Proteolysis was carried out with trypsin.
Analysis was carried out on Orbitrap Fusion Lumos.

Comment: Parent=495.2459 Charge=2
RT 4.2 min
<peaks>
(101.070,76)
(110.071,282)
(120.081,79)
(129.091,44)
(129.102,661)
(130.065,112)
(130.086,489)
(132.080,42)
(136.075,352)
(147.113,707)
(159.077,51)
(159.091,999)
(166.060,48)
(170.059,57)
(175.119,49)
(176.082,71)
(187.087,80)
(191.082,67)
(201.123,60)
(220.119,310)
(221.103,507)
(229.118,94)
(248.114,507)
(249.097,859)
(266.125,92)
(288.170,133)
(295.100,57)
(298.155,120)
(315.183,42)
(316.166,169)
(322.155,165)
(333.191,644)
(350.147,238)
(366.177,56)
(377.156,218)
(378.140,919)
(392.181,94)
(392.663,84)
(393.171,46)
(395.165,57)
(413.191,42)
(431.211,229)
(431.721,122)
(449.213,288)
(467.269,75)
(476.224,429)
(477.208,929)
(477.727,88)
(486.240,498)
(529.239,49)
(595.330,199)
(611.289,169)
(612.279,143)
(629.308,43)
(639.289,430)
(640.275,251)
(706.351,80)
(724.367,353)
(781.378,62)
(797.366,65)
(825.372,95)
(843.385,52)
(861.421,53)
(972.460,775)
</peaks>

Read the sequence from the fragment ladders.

Neutral precursor mass: 988.477 Da, from m/z 495.2459 at charge 2+.

From the C-terminus, the y series, with water plus one proton (19.018) as its origin:
y1 147.113: +128.095 = K
y2 333.191: +186.078 = W
y4 595.330: +262.139 = perhaps V + Y (order unknown)
y5 724.367: +129.037 = E
y6 861.421: +137.054 = H
How far from the last y ion to MH+? 128.06 = Q

With a proton (1.007) as the starting point, the b ladder from the N-terminus reads:
b2 266.125: +265.118 = perhaps H + Q (order unknown)
b3 395.165: +129.040 = E
b ion 843.385: +448.220 = a stretch of undetermined residues
How far from the last b ion to MH+ minus water? 128.09 = K

Result: QHE[262.139]WK, incomplete where a mass is shown.

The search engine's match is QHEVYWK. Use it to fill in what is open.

262.139 Da is VY, whose residues add up to 262.132.
The peptide's calculated mass is 988.477 Da.

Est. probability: 0.95
Labelled peaks:
m/z 159.091: imm. W
m/z 477.208: b4-NH3
m/z 378.140: b3-NH3
m/z 249.097: b2-NH3
m/z 147.113: y1
m/z 129.102: y1-H2O
m/z 333.191: y2
m/z 248.114: b2-H2O
m/z 486.240: prec-H2O++
m/z 130.086: y1-NH3
m/z 639.289: b5-H2O
m/z 476.224: b4-H2O
m/z 724.367: y5
m/z 136.075: imm. Y
m/z 110.071: imm. H
m/z 640.275: b5-NH3
m/z 350.147: int(YW)
m/z 431.211: y6++
m/z 377.156: b3-H2O
m/z 595.330: y4
m/z 316.166: y2-NH3
m/z 322.155: int(YW-CO)
m/z 825.372: b6-H2O
m/z 392.181: int(EVY)
m/z 229.118: int(EV)
m/z 266.125: b2
m/z 706.351: y5-H2O
m/z 101.070: a1
m/z 201.123: int(EV-CO)
m/z 395.165: b3
m/z 366.177: int(HEV)
m/z 861.421: y6
m/z 843.385: b6
m/z 529.239: int(HEVY)
m/z 413.191: b6-H2O++
m/z 315.183: y2-H2O